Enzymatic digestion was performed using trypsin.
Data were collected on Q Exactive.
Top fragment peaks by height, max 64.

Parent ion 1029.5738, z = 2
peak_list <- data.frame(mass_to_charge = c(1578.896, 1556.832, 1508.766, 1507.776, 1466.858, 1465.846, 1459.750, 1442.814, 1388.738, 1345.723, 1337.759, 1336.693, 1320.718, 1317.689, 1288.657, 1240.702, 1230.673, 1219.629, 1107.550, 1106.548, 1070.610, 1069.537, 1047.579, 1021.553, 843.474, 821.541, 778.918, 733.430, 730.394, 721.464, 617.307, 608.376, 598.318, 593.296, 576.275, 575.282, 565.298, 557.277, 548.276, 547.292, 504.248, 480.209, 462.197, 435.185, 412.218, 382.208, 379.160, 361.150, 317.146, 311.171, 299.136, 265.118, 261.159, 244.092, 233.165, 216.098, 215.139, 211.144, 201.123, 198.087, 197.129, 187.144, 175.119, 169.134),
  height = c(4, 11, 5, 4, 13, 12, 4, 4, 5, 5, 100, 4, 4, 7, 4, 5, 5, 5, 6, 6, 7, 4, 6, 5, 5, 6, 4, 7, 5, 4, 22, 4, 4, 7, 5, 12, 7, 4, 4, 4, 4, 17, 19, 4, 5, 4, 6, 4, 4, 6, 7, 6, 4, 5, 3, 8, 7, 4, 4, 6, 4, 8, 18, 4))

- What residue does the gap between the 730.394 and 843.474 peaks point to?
  The separation is 113.080, consistent with leucine or isoleucine (L/I) at residue mass 113.084.

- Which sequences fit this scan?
  YTNTLKPGLNIIIPVMDR
Chance of being right: 99%
Other possibilities: -

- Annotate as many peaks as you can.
  169.13	internal-PV-CO
175.12	y1
187.14	internal-TL-CO
197.13	internal-PV
198.09	internal-TN-H2O
211.14	internal-IP
215.14	internal-TL
216.10	internal-TN
265.12	b2
299.14	internal-TNT-H2O
317.15	internal-TNT
361.15	b3-H2O
379.16	b3
382.21	internal-PGLN
462.20	b4-H2O
480.21	b4
565.30	a5
575.28	b5-H2O
593.30	b5
608.38	internal-PGLNII
617.31	y5
730.39	y6
733.43	y13²⁺
843.47	y7
1070.61	y9
1240.70	y11
1337.76	y12
1465.85	y13
1466.86	y13 13C

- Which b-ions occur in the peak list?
  b2, b3, b4 and b5.

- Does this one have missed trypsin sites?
  No missed cleavages.